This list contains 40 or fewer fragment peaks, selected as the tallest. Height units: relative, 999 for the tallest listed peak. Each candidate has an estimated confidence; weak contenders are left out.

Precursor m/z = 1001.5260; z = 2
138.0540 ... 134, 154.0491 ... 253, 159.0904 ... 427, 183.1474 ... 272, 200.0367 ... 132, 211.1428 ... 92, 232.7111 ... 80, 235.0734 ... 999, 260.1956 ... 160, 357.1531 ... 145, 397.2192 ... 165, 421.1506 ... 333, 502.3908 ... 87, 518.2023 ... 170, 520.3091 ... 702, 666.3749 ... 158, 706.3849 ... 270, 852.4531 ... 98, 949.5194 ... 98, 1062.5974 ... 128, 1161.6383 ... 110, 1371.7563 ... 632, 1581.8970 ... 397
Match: SM(+15.99)WPLPLNVELWPYIK
P(correct): 99%
Modified residues: oxidation on M2; Formula: C98H144N20O23S; Calculated monoisotopic mass: 2001.0434 Da; Cleavages seen: 7 of 15; Measured neutral mass: 2001.037 Da
Peak identities:
- y2, 260.1956
- y4, 520.3091
- y5, 706.3849
- y11, 1371.7563
- y13, 1581.8970
- b2, 235.0734
- b3, 421.1506
- b4, 518.2023
- b3-CH4SO, 357.1531
- internal-PL-CO, 183.1474
- internal-PL, 211.1428
- internal-WPL, 397.2192
- internal-PLNVEL, 666.3749
- imm(W), 159.0904

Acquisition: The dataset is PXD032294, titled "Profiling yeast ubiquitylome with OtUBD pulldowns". Organism: Saccharomyces cerevisiae. The sample: material: whole cell lysate, affinity pulldown eluate; medium: YPD; time: mid-exponential phase. Enzyme: trypsin. Data were collected on Q Exactive.